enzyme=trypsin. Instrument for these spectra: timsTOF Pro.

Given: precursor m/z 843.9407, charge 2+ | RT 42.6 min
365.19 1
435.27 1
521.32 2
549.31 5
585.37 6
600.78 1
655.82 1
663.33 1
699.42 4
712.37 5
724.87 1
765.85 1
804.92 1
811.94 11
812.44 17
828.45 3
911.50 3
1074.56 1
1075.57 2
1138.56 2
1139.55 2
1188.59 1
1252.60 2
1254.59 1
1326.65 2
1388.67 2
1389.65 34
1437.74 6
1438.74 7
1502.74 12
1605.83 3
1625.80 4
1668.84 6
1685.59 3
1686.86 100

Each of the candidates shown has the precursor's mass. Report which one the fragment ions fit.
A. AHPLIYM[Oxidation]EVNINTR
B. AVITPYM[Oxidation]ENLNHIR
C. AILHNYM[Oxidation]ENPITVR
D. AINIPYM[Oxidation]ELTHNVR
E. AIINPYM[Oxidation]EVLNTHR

Answer: C (AILHNYM[Oxidation]ENPITVR).

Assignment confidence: very high, 99%
Fragment annotation: 365.19 -> int(LHN), 435.27 -> b4, 521.32 -> a5, 549.31 -> b5, 585.37 -> y5, 699.42 -> y6, 712.37 -> b6, 811.94 -> precursor-CH4SO++, 812.44 -> precursor-CH4SO++ M+1, 828.45 -> y7, 1138.56 -> y9, 1188.59 -> y10-CH4SO, 1252.60 -> y10, 1389.65 -> y11, 1438.74 -> y12-CH4SO, 1502.74 -> y12, 1686.86 -> precursor